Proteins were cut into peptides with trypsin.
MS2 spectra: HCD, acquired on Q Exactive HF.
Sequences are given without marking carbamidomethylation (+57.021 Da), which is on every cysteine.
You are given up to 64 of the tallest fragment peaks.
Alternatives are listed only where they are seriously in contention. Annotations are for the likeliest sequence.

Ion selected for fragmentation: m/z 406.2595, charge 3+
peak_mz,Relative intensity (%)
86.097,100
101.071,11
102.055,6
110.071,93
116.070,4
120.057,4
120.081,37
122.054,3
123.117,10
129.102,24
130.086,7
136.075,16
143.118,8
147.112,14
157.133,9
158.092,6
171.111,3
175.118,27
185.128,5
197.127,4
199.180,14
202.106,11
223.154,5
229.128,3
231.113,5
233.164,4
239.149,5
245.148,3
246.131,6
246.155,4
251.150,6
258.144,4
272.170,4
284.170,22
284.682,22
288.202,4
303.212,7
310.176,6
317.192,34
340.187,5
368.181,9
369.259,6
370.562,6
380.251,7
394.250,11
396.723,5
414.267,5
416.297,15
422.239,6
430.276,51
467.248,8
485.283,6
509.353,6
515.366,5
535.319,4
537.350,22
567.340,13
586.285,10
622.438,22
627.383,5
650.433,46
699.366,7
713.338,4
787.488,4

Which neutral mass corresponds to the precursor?
Mass (neutral) 1215.757 Da, computed as (m/z − 1.00728) × 3.

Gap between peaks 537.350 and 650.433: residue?
The difference is 113.083, which corresponds to leucine or isoleucine (L/I), residue mass 113.084.

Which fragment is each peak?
{"y(1) +R": 175.118, "y(2) +A": 246.155, "y(3) +A": 317.192, "y(4) +I": 430.276, "y(5) +H": 567.340, "y(5)^2": 284.170, "b(3) +VRL": 369.259, "b(5) +PA": 537.350, "b(6) +L": 650.433, "b(7) +H": 787.488, "b(7)^2": 394.250, "y(1)-17": 158.092, "y(2)-17": 229.128, "b(2)-17": 239.149, "b(2)-17^2": 120.081, "a(5)": 509.353, "a(6)": 622.438, "int(AL-28)": 157.133, "int(AL)": 185.128, "int(LH-28)": 223.154, "int(LH)": 251.150, "immonium L/I": 86.097, "immonium H": 110.071}

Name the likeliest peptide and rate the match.
  VRLPALHIAAR (high)

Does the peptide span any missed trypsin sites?
1 skipped, after R2.